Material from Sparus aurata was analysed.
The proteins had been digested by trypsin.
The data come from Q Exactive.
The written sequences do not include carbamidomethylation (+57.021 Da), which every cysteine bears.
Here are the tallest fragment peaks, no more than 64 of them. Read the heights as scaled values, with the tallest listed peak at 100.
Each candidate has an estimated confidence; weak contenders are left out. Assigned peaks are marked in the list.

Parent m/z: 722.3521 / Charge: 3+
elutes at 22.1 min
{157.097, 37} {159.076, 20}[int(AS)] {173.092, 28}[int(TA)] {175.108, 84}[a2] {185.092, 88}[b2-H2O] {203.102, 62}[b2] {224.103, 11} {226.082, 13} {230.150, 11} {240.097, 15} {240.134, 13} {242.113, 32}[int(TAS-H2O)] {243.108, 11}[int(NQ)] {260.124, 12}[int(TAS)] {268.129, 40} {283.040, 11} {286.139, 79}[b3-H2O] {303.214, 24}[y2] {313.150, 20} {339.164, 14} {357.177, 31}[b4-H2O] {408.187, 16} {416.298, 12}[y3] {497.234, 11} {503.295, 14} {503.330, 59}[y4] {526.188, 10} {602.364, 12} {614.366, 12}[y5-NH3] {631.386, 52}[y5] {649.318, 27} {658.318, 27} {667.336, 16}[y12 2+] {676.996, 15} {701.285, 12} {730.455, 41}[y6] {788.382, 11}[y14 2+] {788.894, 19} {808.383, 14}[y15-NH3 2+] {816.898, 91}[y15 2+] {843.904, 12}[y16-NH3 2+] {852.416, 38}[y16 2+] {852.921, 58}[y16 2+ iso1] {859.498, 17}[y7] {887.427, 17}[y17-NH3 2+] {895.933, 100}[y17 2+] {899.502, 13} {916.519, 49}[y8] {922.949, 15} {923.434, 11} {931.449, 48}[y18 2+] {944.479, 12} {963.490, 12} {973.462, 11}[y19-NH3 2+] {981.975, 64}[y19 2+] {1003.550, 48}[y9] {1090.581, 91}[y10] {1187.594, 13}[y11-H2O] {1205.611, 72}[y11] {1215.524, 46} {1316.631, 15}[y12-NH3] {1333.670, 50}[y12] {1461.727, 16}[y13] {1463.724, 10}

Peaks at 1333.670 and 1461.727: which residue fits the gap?
The spacing comes out at 128.057. That corresponds to glutamine (Q), residue mass 128.059.

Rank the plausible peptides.
TTTASAGNQQDSSGEVQSLRK
Probability correct: 99%

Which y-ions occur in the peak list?
y2, y3, y4, y5, y6, y7, y8, y9, y10, y11, y12, y13, y14, y15, y16, y17, y18 and y19.